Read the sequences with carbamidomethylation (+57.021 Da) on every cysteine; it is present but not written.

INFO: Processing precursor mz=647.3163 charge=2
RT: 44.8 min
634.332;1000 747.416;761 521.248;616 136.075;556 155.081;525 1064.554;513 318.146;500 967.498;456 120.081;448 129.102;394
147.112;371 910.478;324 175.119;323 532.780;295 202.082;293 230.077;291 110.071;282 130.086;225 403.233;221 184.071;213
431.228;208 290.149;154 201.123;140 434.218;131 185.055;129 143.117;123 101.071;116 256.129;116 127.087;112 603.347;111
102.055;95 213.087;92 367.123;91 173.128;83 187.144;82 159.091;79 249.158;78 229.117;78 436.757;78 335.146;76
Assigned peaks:
* 175.119 = y1
* 335.146 = y2
* 434.218 = y3
* 521.248 = y4
* 634.332 = y5
* 747.416 = y6
* 910.478 = y7
* 967.498 = y8
* 1064.554 = y9
* 532.780 = y9++
* 230.077 = b2
* 367.123 = b4-NH3
* 202.082 = a2
* 127.087 = PG-CO internal
* 155.081 = PG internal
* 173.128 = LS-CO internal
* 201.123 = LS internal
* 213.087 = DP internal
* 318.146 = PGY internal
* 431.228 = PGYI internal
* 136.075 = imm(Y)
Assignment: NDPGYILSVCR
Certainty: confident
Molecular formula: C55H88N16O18S | Calculated monoisotopic mass: 1292.6183 Da | Backbone bonds with an ion: 9 of 10 | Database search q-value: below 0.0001 | Protein match: Biotin carboxylase (ACC2, B7GEB5) | Protein positions: 960-970 | Measured neutral mass: 1292.618 Da

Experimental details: The sample under study is from Phaeodactylum tricornutum. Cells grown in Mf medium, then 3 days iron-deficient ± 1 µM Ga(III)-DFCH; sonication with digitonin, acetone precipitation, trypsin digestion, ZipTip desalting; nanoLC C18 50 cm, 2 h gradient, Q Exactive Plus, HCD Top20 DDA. Sample conditions: material: cells. Proteolysis: trypsin. Spectra were acquired on Q Exactive Plus.